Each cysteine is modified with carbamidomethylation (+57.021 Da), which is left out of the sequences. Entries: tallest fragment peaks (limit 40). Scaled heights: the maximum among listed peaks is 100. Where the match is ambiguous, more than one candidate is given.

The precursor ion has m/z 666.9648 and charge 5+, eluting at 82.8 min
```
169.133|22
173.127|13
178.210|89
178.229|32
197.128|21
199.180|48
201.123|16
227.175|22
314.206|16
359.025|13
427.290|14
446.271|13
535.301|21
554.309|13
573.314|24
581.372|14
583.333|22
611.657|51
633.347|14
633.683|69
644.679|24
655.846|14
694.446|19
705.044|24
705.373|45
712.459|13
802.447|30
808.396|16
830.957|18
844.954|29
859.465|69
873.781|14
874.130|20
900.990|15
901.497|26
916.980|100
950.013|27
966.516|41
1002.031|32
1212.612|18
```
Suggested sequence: LISLLTAPVYEQAVDGGPGLHK(gg)QVFHSLAR
Certainty: 90%
Mods: a diglycine remnant of ubiquitin on K22 | Calculated mass: 3329.7884 Da | Bond coverage: 12 of 29 | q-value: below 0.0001 | Protein: Cullin-associated NEDD8-dissociated protein 2 (CAND2, O75155) | Location: 777-806 | Precursor neutral mass: 3329.788 Da
Ions assigned:
916.98,y16++
859.47,y15++
611.66,y16+++
199.18,a2
966.52,y17++
1002.03,y18++
802.45,y13++
644.68,y17+++
573.31,y15+++
169.13,internal PV-CO
227.18,b2
583.33,y5
197.13,internal PV
535.30,y13+++
694.45,b7-H2O
830.96,y14++
201.12,internal IS
314.21,b3
873.78,y23+++
427.29,b4
554.31,y14+++
446.27,y4
173.13,internal IS-CO
712.46,b7

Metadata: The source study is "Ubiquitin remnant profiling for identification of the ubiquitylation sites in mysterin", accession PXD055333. Sample organism: Homo sapiens. The sample: strain: HEK293T; material: cells; genotype: mysterin RING finger mutant (H4014N) overexpression; extract: K-ε-GG ubiquitin remnant peptide enrichment. The protein sample was treated with trypsin for digestion. Data were collected with HCD fragmentation on Orbitrap Fusion Lumos.